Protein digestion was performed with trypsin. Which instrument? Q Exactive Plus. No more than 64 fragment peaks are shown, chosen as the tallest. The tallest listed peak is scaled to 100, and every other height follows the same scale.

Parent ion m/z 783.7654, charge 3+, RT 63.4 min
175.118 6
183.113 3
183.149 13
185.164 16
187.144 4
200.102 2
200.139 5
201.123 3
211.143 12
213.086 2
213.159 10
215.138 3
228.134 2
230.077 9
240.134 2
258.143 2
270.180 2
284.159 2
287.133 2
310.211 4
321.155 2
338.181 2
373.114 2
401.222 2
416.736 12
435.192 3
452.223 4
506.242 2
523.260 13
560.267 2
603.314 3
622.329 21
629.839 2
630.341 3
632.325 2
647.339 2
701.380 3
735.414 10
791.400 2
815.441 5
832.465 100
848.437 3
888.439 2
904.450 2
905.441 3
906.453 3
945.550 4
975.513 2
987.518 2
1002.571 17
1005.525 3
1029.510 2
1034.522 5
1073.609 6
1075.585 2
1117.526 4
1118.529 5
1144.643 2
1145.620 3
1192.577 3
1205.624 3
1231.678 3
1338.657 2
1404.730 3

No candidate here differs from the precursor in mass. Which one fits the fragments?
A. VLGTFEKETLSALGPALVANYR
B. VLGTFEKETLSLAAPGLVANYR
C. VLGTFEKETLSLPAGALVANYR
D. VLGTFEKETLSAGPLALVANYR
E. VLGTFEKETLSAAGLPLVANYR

Candidate E: VLGTFEKETLSAAGLPLVANYR.

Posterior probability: 0.99
Fragment ions: {"y1": 175.118, "y2": 338.181, "y3": 452.223, "y4": 523.260, "y5": 622.329, "y6": 735.414, "y7": 832.465, "y7²⁺": 416.736, "y8": 945.550, "y9": 1002.571, "y10": 1073.609, "y11": 1144.643, "y12": 1231.678, "b2": 213.159, "b3": 270.180, "b6": 647.339, "b9": 1005.525, "b14": 1404.730, "y2-NH3": 321.155, "y7-NH3": 815.441, "b9-H2O": 987.518, "b12-H2O²⁺": 629.839, "a2": 185.164, "int(LS-H2O)": 183.113, "int(LP-CO)": 183.149, "int(TL-CO)": 187.144, "int(AAG)": 200.102, "int(LS)": 201.123, "int(LP)": 211.143, "int(TL)": 215.138, "int(EK-H2O)": 240.134, "int(EK)": 258.143, "int(SAAG)": 287.133, "int(PLV)": 310.211, "b12-H2O²⁺ 13C": 630.341}